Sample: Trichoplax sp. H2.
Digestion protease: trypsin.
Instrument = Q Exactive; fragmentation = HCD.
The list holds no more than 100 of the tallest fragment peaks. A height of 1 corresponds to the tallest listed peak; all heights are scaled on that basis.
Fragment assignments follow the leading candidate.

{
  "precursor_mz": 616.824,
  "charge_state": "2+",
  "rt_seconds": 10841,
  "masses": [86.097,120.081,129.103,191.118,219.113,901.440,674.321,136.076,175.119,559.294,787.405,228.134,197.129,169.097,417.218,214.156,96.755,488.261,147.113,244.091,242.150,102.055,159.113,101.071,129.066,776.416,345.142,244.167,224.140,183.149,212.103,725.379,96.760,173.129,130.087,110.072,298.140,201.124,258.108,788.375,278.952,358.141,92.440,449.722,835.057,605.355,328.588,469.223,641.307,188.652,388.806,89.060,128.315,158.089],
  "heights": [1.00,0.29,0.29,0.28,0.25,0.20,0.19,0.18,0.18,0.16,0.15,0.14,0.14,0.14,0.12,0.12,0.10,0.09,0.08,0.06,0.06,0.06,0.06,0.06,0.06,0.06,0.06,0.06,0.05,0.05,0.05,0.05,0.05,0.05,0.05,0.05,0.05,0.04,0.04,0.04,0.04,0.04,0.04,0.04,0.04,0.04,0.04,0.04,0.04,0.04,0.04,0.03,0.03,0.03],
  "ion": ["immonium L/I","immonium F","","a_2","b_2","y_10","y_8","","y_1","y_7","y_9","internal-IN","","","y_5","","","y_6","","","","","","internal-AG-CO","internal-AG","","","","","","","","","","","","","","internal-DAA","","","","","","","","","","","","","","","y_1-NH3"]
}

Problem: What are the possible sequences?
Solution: AFINLDAAGAGGR
Match probability: 99%

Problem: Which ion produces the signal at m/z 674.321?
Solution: Ion: y_8. m/z: 674.321. Corresponds to the last 8 residues (DAAGAGGR), charge 1+.

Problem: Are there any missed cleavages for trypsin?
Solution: There are none.

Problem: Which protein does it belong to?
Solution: Uncharacterized protein (TRIADDRAFT_28009, B3S2G0, Trichoplax adhaerens), residues 253 to 265.

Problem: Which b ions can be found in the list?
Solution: b2.